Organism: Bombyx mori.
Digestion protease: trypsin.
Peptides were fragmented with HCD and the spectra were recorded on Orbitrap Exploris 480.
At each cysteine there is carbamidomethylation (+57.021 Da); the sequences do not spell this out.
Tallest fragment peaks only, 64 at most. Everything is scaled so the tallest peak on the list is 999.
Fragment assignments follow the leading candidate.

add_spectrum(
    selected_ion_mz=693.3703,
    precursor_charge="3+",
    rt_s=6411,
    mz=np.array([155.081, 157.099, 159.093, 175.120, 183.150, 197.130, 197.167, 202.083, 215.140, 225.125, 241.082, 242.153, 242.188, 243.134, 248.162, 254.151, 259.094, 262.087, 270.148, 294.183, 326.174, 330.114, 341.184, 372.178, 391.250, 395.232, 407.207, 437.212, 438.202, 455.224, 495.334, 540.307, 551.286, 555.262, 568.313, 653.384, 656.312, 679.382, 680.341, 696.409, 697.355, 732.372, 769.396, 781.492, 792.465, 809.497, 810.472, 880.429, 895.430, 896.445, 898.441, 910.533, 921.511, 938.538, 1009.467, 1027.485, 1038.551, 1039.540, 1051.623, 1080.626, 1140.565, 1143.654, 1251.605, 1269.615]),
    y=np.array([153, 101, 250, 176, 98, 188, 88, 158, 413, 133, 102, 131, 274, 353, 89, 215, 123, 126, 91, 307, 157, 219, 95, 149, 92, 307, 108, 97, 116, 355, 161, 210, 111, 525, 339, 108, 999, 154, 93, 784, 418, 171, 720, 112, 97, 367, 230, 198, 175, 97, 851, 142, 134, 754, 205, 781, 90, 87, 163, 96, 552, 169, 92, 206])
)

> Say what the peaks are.
155.08  internal PG
157.10  internal GV
197.13  internal LT-H2O
202.08  internal SN
215.14  internal LT
225.13  internal IE-H2O
241.08  internal EE-H2O
242.19  b2
243.13  internal IE
254.15  internal PGV
259.09  internal EE
262.09  internal TC
294.18  y2
341.18  internal PGVS
372.18  internal ELE
395.23  y3
495.33  b5
555.26  y4
568.31  internal PGVSNI
656.31  y5
679.38  b7-NH3
696.41  b7
769.40  y6
792.47  b8-NH3
809.50  b8
880.43  y7-H2O
898.44  y7
921.51  b9-NH3
938.54  b9
1009.47  y8-H2O
1027.49  y8
1051.62  b10
1140.57  y9
1251.61  y10-H2O
1269.62  y10

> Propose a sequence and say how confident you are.
KLPGVSNIELEELTCTFK (0.99)

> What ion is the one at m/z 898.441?
At m/z 898.441: y7, corresponding to the last 7 residues (ELTCTFK), charge 1+.

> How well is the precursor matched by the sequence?
Referenced to the computed m/z of 693.3661, the error is +6.0 ppm.

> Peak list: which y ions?
y2, y3, y4, y5, y6, y7, y8, y9 and y10.